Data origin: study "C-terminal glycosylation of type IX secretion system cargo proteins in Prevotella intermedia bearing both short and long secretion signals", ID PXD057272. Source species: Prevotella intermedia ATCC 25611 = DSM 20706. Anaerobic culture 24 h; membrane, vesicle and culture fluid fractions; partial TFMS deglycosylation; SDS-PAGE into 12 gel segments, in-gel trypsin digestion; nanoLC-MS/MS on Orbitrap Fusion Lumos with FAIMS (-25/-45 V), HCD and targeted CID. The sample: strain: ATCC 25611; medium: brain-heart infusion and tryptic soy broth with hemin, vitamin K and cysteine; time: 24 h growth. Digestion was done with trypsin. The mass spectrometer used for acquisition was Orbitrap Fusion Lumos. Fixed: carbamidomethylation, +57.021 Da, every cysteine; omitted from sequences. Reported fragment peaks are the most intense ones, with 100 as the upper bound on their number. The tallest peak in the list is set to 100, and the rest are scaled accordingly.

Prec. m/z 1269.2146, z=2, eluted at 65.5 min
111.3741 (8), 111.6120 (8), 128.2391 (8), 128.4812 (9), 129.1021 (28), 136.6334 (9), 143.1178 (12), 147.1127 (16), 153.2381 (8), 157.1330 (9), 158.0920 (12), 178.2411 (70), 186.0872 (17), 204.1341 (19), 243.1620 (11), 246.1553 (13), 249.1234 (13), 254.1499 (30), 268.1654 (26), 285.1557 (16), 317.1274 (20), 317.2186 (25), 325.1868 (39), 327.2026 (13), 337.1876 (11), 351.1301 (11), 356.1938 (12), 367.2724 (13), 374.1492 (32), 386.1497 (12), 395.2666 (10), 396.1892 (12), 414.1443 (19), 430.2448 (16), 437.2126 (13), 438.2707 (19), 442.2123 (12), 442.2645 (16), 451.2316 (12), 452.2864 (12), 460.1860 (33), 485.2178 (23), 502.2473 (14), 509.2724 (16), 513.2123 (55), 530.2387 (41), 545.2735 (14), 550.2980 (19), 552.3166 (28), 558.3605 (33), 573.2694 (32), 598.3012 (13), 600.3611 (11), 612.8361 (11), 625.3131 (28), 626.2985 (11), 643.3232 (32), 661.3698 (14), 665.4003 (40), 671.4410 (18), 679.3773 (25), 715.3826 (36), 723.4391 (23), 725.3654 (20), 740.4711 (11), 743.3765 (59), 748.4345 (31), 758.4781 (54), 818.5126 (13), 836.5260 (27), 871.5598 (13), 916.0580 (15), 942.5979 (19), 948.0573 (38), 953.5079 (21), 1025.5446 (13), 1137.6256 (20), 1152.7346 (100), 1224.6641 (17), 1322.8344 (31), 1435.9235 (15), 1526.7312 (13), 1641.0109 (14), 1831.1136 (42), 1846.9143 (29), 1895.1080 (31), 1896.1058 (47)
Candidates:
1) NAMGVGIPGTGM[+15.9949]IGLPIAISLGALIGK [99%]
Modified residues: oxidation on M12; Elemental formula: C113H197N29O32S2; Theoretical neutral mass: 2536.4121 Da; Mass error: +1.0 ppm; Explained intensity: 50%; Cleavages seen: 16 of 26; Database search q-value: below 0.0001; Neutral mass: 2536.415 Da; Order not fixed by the main ion series: N1-A2, V5-G6, P8-M12, G14-L15, P16-I17, G22-L24
Peak labels: 147.1127 y1, 204.1341 y2, 317.2186 y3, 558.3605 y6, 671.4410 y7, 758.4781 y8, 871.5598 y9, 942.5979 y10, 1152.7346 y12, 1322.8344 y14, 1435.9235 y15, 1895.1080 y20, 948.0573 y20++, 186.0872 b2, 317.1274 b3, 374.1492 b4, 530.2387 b6, 643.3232 b7, 129.1021 y1-H2O, 740.4711 y8-H2O, 1831.1136 y20-CH4SO, 916.0580 y20-CH4SO++, 513.2123 b6-NH3, 625.3131 b7-H2O, 626.2985 b7-NH3, 158.0920 a2, 502.2473 a6, 268.1654 internal GIP, 325.1868 internal GIPG, 327.2026 internal GVGI, 395.2666 internal LPIA, 460.1860 internal PGTGM[+15.9949], 573.2694 internal PGTGM[+15.9949]I, 1896.1058 y20 isotope